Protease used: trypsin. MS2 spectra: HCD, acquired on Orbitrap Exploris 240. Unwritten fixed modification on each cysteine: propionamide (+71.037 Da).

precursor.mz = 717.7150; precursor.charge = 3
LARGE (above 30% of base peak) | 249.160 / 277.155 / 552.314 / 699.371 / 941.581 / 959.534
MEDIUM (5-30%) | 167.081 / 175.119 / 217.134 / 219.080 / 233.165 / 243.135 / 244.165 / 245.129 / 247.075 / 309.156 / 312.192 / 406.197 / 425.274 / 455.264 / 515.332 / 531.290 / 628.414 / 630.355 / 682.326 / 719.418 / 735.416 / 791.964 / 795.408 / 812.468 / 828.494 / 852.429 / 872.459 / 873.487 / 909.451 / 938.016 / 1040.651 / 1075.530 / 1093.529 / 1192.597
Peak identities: y(2) (244.165), y(4) (455.264), y(5) (552.314), y(6) (699.371), y(7) (812.468), y(8) (959.534), y(14)++ (735.416), y(15)++ (791.964), b(6) (682.326), b(7) (795.408), b(8) (852.429), b(9) (909.451), b(11) (1093.529), b(12) (1192.597), b(11)-H2O (1075.530), internal-FP-CO (217.134), internal-EL (243.135), internal-FP (245.129), internal-PPN (309.156)
Possible identities: {"CPAPELLGGPSVFIFPPNPK": "very high"}
Molecular formula: C102H155N23O26S
Monoisotopic mass: 2150.1234 Da
Error: -0.1 ppm
Share of listed intensity explained: 49%
Measured neutral mass: 2150.123 Da